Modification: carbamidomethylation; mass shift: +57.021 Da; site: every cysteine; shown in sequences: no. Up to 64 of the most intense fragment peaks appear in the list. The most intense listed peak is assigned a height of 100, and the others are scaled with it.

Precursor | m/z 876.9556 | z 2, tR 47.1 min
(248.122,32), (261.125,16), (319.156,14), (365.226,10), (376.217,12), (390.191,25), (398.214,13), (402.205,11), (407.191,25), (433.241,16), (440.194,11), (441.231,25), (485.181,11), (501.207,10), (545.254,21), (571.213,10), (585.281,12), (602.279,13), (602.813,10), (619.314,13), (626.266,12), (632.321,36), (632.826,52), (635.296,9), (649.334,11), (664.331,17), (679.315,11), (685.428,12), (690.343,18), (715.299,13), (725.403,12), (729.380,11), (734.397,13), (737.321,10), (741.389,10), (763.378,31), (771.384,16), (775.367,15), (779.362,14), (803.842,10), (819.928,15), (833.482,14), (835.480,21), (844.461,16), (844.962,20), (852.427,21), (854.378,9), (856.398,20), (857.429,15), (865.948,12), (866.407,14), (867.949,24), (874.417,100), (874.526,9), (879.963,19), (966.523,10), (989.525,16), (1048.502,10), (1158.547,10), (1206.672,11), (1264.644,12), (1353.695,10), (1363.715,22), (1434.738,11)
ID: LPTEPPVVSSQEVAATQ, 85%; else anything else, 15%
Modified residues: none
Precursor error: +1.4 ppm
Backbone bonds with an ion: 7 of 16
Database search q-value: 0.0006
Precursor neutral mass: 1751.897 Da
Specificity: one end was not made by the enzyme
Stretches of unproven order: L1-E4, P5-V7, S9-E12, T16-Q17
Fragment annotation: y_2 248.122, y_3 319.156, y_4 390.191, b_4 441.231, b_7 734.397, b_8 833.482, precursor-H2O^2 867.949, b_10-H2O 989.525, b_12 1264.644, b_13 1363.715, b_14 1434.738

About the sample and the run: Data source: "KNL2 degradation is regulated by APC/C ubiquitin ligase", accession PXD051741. Material from Arabidopsis thaliana was analysed. Digest: trypsin. Which instrument? maXis.